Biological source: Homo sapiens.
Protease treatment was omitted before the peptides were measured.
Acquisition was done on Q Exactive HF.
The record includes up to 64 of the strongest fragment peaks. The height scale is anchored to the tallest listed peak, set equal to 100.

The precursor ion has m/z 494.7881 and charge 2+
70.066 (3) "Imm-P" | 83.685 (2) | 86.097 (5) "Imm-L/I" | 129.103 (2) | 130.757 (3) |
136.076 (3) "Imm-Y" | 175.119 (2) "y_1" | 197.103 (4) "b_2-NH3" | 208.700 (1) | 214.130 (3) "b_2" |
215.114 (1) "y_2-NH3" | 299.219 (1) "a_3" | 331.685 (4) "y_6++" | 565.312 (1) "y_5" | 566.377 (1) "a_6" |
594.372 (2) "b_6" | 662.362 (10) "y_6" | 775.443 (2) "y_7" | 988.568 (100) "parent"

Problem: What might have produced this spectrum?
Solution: GRIPGIYGR
Posterior probability: 99%
Next best: -